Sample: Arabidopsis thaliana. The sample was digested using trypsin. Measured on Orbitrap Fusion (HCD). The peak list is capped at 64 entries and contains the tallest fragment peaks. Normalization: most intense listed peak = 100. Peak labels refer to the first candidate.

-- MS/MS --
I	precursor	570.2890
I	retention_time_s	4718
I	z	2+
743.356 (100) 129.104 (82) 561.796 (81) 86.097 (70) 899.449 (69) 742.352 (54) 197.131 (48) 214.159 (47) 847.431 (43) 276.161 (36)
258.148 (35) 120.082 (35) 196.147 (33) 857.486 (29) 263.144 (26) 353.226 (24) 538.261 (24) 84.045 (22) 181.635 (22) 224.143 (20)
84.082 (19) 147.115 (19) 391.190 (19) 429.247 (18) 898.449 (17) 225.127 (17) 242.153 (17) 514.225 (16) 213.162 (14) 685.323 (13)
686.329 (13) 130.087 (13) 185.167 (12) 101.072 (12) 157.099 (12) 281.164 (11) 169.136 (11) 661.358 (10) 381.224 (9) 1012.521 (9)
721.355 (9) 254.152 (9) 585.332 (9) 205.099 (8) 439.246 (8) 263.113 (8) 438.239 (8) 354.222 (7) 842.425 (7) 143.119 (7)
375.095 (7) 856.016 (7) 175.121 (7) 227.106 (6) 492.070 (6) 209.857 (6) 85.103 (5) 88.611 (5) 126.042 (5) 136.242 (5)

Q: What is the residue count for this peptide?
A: Length: 10 residues.

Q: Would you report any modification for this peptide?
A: No reportable modification.

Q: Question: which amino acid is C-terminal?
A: That is lysine (K).

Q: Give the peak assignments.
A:
y1+: 147.12
y2+: 276.16
y3+: 391.19
y4+: 538.26
y5+: 685.32
y6+: 742.35
y8+: 898.45
b2+: 242.15
y1-H2O+: 129.10
y1-NH3+: 130.09
y2-H2O+: 258.15
b2-H2O+: 224.14
b2-NH3+: 225.13
b3-H2O+: 281.16
b4-NH3+: 381.22
b5-NH3+: 438.24
a1+: 101.07
a2+: 214.16
prec-NH3++: 561.80
immonium E-H2O: 84.05
immonium K-NH3: 84.08
immonium L/I: 86.10
immonium F: 120.08

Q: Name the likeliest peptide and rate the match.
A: QLGVGFFDEK
ID confidence: 99%
Other candidates: nothing close

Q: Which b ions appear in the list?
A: b2.

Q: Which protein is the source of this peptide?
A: Serine/threonine-protein phosphatase 2A 65 kDa regulatory subunit A gamma isoform (PP2AA3, Q38951), residues 427 to 436 (not unique: other genes encoding it, 3).

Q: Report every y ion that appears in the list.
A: y1, y2, y3, y4, y5, y6 and y8.

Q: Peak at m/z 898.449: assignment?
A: The signal at m/z 898.449 is annotated y8+: the last 8 residues (GVGFFDEK), charge 1+.